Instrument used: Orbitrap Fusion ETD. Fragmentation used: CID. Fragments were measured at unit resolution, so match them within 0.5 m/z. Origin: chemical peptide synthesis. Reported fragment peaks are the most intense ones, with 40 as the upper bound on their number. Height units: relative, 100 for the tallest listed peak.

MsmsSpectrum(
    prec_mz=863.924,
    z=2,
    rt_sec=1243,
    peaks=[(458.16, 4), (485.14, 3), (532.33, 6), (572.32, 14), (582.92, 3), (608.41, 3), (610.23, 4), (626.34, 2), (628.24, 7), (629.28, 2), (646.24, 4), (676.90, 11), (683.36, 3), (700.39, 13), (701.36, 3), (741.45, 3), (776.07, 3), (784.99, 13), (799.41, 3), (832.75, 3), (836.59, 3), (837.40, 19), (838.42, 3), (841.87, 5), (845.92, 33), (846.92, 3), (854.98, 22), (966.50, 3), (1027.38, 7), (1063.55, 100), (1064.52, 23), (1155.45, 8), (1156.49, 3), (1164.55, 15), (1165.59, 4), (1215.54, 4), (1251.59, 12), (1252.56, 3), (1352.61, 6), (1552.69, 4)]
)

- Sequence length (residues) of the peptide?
  The peptide has 17 residues.

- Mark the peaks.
  532.33: y10^2; 572.32: y6; 582.92: y11^2; 646.24: b7-H2O; 676.90: y13^2; 683.36: y7-NH3; 700.39: y7; 701.36: y7 iso1; 741.45: y14^2; 784.99: y15^2; 837.40: y8; 838.42: y8 iso1; 854.98: parent-H2O^2; 966.50: y9; 1027.38: b10; 1063.55: y10; 1064.52: y10 iso1; 1155.45: b11; 1156.49: b11 iso1; 1164.55: y11; 1165.59: y11 iso1; 1251.59: y12; 1352.61: y13; 1552.69: b16

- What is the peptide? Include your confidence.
  SASETSTPEHQGGGLLR (prob. 99%)

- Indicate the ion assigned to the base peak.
  m/z: 1063.55 | Ion: y10 | Description: the last 10 residues (PEHQGGGLLR), charge 1+